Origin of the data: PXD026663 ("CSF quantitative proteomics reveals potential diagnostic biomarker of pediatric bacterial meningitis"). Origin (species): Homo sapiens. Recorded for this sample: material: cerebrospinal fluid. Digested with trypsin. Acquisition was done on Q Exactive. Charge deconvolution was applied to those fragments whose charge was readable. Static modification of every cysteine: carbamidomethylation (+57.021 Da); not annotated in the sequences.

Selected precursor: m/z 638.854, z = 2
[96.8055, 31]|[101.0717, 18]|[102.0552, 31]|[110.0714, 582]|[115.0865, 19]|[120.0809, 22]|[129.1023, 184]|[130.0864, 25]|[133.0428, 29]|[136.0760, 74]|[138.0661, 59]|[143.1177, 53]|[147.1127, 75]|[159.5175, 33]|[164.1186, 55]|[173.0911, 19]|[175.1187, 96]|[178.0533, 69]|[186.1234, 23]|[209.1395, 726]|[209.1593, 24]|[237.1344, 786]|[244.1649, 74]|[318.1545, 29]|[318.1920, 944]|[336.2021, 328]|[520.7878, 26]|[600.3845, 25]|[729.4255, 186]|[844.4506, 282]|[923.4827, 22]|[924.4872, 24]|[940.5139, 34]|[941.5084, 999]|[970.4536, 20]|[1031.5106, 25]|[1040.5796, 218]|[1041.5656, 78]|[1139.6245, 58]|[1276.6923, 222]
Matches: {"HVVPN[+0.9840]EVVVQR": "99%"}
Calculated monoisotopic mass: 1275.6935 Da
Explained intensity: 84%
Backbone bonds with an ion: 7 of 10
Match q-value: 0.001
Observed mass: 1275.693 Da
Labelled peaks:
101.0717: immonium Q
102.0552: immonium E
110.0714: immonium H
175.1187: y1
209.1395: a2
237.1344: b2
318.1920: b3-H2O
336.2021: b3
520.7878: y9²⁺
600.3845: y5
729.4255: y6
844.4506: y7
923.4827: y8-H2O
924.4872: y8-NH3
941.5084: y8
1040.5796: y9
1139.6245: y10
1276.6923: prec